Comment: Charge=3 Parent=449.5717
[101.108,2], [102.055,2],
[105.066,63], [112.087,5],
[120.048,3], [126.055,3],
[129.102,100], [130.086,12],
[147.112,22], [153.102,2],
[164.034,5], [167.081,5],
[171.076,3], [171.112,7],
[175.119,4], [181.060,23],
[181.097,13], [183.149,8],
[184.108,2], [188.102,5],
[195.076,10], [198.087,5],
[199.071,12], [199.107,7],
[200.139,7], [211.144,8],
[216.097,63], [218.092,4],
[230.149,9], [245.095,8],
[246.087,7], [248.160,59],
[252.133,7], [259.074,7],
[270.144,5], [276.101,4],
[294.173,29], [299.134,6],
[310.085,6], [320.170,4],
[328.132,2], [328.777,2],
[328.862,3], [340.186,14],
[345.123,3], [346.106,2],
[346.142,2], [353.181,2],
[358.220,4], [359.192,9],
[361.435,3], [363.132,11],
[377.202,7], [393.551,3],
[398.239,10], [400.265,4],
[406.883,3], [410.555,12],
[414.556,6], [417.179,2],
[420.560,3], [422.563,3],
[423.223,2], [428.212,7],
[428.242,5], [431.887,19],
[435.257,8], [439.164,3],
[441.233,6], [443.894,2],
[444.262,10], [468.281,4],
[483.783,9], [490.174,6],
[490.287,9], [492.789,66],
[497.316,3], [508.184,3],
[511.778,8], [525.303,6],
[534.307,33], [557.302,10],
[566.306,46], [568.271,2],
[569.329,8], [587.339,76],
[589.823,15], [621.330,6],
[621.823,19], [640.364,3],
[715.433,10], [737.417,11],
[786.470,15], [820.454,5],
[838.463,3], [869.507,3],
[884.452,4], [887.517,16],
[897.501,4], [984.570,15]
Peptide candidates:
1. SQM[Oxidation]PTAKPLETK, 0.99
Monoisotopic mass: 1345.6912 Da | Error: +1.6 ppm | Stretches of unproven order: none
What each peak is: 101.108 -> immonium K | 102.055 -> immonium E | 129.102 -> y1-H2O | 130.086 -> y1-NH3 | 147.112 -> y1 | 171.112 -> int PT-CO | 181.097 -> int PT-H2O | 183.149 -> int PL-CO | 188.102 -> a2 | 198.087 -> b2-H2O | 199.071 -> b2-NH3 | 199.107 -> int PT | 200.139 -> int AK | 211.144 -> int PL | 216.097 -> b2 | 230.149 -> y2-H2O | 245.095 -> int M[Oxidation]P | 248.160 -> y2 | 252.133 -> int PTA-H2O | 270.144 -> int PTA | 276.101 -> int QM[Oxidation] | 294.173 -> y5++ | 299.134 -> b3-CH4SO | 328.132 -> int M[Oxidation]PT-H2O | 328.862 -> y9+++ | 340.186 -> int PLE | 345.123 -> b3-H2O | 346.106 -> b3-NH3 | 346.142 -> int M[Oxidation]PT | 358.220 -> y6++ | 359.192 -> y3-H2O | 363.132 -> b3 | 377.202 -> y3 | 398.239 -> int PTAK | 417.179 -> int M[Oxidation]PTA | 420.560 -> y11+++ | 435.257 -> y8-H2O++ | 441.233 -> int PLET | 443.894 -> parent-NH3+++ | 444.262 -> y8++ | 468.281 -> int KPLE | 483.783 -> y9-H2O++ | 490.287 -> y4 | 492.789 -> y9++ | 534.307 -> y10-CH4SO++ | 557.302 -> y10-H2O++ | 566.306 -> y10++ | 568.271 -> b6-CH4SO | 569.329 -> y5-H2O | 587.339 -> y5 | 621.330 -> y11-H2O++ | 621.823 -> y11-NH3++ | 715.433 -> y6 | 786.470 -> y7 | 869.507 -> y8-H2O | 887.517 -> y8 | 984.570 -> y9

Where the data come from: Taxonomy: Homo sapiens. Sample details: strain: HEK293T; material: cells. The digestion used trypsin. Spectra were acquired by HCD fragmentation.